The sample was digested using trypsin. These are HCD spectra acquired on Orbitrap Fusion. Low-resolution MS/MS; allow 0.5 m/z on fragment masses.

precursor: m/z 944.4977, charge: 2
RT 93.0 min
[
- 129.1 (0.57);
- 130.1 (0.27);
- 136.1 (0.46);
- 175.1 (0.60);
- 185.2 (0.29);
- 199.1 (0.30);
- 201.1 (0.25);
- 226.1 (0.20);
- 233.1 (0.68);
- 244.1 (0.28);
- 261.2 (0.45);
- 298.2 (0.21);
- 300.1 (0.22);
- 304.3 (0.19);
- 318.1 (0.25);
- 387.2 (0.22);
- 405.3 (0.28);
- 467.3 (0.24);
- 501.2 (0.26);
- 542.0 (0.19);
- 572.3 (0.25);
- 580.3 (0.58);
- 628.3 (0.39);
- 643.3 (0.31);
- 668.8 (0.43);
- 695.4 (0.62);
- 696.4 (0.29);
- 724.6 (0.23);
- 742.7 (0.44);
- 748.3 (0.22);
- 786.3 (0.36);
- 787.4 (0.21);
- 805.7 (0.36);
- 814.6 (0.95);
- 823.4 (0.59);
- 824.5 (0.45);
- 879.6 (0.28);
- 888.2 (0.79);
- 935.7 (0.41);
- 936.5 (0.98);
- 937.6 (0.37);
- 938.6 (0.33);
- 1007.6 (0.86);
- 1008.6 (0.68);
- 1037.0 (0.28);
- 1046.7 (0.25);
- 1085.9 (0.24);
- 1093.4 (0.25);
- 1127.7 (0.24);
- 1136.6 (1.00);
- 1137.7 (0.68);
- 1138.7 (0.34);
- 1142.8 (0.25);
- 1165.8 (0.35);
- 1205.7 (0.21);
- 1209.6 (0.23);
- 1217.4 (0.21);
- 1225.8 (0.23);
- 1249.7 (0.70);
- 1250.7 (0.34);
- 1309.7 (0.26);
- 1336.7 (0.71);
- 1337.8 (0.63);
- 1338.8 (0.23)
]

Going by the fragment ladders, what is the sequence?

In neutral form, the 2+ precursor at m/z 944.4977 has a mass of 1886.981 Da.

y-ion series, C-terminus onward, starting at 19.018 (water plus a proton):
y1 175.1: +156.1 = R
y2 304.3: +129.2 = E
y3 467.3: +163.0 = Y
y4 580.3: +113.0 = L/I
y5 695.4: +115.1 = D
y6 823.4: +128.0 = K/Q
y7 936.5: +113.1 = L/I
y8 1007.6: +71.1 = A
y9 1136.6: +129.0 = E
y10 1249.7: +113.1 = L/I
y11 1336.7: +87.0 = S
Subtract the last y ion from the whole peptide (MH+): 551.3 = a gap, left open

The b ions, taken from the N-terminus, build up from a proton (1.007):
b2 261.2: +260.2 = possibly E + M, or F + L/I, or L/I + M(+15.99), or P + Y
b3 318.1: +56.9 = G
b4 405.3: +87.2 = S

From b 405.3, y 1336.7 and the neutral mass: 147.0 = F

So far the sequence reads <260.2>GSFSLEAL(K/Q)DLYER, with masses in place of the unread parts. Each L may be isoleucine.

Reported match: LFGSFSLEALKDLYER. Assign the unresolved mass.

- LF: calculated 260.152, observed 260.2
Peptide mass: 1886.978 Da (calculated).

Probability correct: 99%
Marked peaks:
175.1,y1
304.3,y2
467.3,y3
580.3,y4
695.4,y5
823.4,y6
936.5,y7
1007.6,y8
1136.6,y9
1249.7,y10
1336.7,y11
668.8,y11²⁺
742.7,y12²⁺
814.6,y14²⁺
888.2,y15²⁺
261.2,b2
318.1,b3
405.3,b4
244.1,b2-NH3
300.1,b3-H2O
387.2,b4-H2O
233.1,a2
935.7,precursor-H2O²⁺
136.1,imm(Y)
696.4,y5+i
937.6,y7+i
1008.6,y8+i
1137.7,y9+i
1250.7,y10+i
1337.8,y11+i